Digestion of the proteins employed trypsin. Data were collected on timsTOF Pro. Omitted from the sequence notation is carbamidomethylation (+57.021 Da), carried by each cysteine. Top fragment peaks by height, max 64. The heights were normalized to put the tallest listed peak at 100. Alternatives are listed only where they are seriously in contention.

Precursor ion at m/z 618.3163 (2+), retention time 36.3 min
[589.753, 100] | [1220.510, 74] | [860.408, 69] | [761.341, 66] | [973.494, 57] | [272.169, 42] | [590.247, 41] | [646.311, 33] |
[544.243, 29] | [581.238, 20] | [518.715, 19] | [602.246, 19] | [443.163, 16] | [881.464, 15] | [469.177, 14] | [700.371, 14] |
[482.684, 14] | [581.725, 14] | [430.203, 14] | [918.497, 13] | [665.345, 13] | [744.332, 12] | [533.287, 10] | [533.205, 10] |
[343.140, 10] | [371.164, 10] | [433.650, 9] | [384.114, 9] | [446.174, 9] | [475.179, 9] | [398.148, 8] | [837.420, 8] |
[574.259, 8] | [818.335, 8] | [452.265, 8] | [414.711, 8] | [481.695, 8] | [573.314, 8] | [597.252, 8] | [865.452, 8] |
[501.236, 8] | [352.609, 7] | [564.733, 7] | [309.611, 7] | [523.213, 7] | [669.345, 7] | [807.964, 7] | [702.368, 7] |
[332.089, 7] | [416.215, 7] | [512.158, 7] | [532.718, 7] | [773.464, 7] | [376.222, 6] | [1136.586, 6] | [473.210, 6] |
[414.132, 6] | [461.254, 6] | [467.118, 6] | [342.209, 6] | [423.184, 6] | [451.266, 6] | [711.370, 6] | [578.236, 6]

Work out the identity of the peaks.
272.169 y2
646.311 y6
761.341 y7
860.408 y8
973.494 y9
376.222 b3

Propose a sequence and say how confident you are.
VYIVDTGTDPR, probability 99%

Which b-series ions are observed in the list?
b3.

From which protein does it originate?
Methanethiol oxidase (A0A8C7W015, Oncorhynchus mykiss), residues 86 to 96; the same sequence is also encoded elsewhere (other genes: 3).

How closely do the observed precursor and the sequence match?
We calculate m/z 618.3170, so the error is -1.1 ppm.